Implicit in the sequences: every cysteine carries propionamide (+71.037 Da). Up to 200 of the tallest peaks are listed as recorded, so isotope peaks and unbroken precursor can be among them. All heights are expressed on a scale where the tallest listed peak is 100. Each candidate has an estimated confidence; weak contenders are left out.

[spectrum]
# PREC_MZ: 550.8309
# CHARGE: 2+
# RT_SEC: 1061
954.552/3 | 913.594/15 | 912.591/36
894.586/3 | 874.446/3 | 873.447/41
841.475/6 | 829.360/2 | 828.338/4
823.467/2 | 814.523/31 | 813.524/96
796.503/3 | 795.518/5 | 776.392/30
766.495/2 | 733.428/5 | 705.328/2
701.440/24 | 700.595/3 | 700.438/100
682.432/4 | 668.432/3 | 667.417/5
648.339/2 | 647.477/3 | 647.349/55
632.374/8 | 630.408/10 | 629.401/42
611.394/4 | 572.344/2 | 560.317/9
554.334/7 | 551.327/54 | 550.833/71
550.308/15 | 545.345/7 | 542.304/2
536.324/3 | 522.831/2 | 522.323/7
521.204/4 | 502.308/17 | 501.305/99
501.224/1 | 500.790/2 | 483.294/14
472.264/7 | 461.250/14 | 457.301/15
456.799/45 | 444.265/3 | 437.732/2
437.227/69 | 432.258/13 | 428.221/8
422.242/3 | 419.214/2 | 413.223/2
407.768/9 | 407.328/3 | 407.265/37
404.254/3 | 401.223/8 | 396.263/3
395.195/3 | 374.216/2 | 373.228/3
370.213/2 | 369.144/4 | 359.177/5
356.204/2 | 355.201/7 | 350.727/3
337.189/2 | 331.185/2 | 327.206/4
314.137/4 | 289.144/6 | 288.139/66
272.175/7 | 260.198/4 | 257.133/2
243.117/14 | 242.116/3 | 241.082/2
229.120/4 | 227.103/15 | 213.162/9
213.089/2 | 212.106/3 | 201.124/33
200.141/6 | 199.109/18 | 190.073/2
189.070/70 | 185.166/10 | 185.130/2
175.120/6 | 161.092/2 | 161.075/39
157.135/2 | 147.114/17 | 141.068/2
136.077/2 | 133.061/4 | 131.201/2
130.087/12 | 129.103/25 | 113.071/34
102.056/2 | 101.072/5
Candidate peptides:
1. GMVLAKPGSIK, probability 99%
Calculated mass: 1099.6424 Da
Error: +4.4 ppm
Bonds covered: 9 of 10
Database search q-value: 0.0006
Protein: Elongation factor Tu (tuf, A0A1M6M036)
Residues: 296-306
Observed mass: 1099.647 Da
Order not shown by the fragments: G8-S9
Assigned peaks:
700.438 → y7
501.305 → y5
813.524 → y8
550.833 → precursor 2+
189.070 → b2
288.139 → b3
456.799 → y9 2+
629.401 → y6
161.075 → a2
407.265 → y8 2+
912.591 → y9
201.124 → internal SI
814.523 → y8 isotope
129.103 → y1-H2O
701.440 → y7 isotope
147.114 → y1
502.308 → y5 isotope
913.594 → y9 isotope
457.301 → y9 2+ isotope
483.294 → y5-H2O
130.087 → y1-NH3
630.408 → y6 isotope
185.166 → internal VL-CO
407.768 → y8 2+ isotope
213.162 → internal VL
401.223 → b4
472.264 → b5
522.323 → y10 2+
355.201 → internal PGSI
289.144 → b3 isotope
200.141 → internal AK
795.518 → y8-H2O
260.198 → y2
682.432 → y7-H2O
611.394 → y6-H2O
350.727 → y7 2+
373.228 → a4
954.552 → b10
444.265 → a5
796.503 → y8-NH3
894.586 → y9-H2O
242.116 → internal PGS
404.254 → y4
185.130 → internal LA
190.073 → b2 isotope
356.204 → internal PGSI isotope
370.213 → internal KPGS
157.135 → internal LA-CO

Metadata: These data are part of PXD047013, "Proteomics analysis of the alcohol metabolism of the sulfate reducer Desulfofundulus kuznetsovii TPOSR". The analysed material came from Desulfofundulus sp. TPOSR. Sample conditions: strain: TPOSR (DSM 110707); genome: GCF_011393055.1; material: cells; treatment: lactate (20 mM) as electron donor; time: mid-exponential phase. Peptides were produced with trypsin as the protease. The peptide ions were fragmented by HCD; the mass spectrometer was Orbitrap Exploris 480.